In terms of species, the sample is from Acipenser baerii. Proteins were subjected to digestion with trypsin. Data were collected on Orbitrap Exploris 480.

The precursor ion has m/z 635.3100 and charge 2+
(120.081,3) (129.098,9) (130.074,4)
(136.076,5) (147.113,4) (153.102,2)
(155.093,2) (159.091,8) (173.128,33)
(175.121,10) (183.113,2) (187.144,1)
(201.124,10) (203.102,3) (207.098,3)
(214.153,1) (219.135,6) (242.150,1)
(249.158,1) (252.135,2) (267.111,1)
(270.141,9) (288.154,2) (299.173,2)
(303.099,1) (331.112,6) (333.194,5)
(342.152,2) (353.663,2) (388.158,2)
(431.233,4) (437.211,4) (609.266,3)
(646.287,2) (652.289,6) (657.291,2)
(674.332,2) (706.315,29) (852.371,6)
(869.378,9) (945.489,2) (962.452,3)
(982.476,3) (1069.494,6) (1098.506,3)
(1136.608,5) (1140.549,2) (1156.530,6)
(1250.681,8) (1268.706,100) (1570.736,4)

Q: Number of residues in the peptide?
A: The peptide is 11 residues long.

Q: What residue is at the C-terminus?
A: That is arginine (R).

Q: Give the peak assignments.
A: y1 at 175.121 | y3 at 437.211 | y5 at 609.266 | y6 at 706.315 | y6(2+) at 353.663 | y7 at 869.378 | y8 at 982.476 | y9 at 1069.494 | y10 at 1156.530 | b2 at 201.124 | b3 at 288.154 | b2-H2O at 183.113 | b3-H2O at 270.141 | b9-H2O at 962.452 | a2 at 173.128 | imm(F) at 120.081 | imm(Y) at 136.076

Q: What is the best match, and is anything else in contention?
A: ISSLYPGDFDR - firm

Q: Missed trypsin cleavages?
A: No missed cleavages.

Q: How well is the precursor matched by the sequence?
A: The mass error is +1.4 ppm, as the calculated m/z is 635.3091.

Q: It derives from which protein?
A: Alpha-1,4 glucan phosphorylase (PYGM, A0AAD8CRJ0, Acipenser oxyrinchus), residues 415 to 425.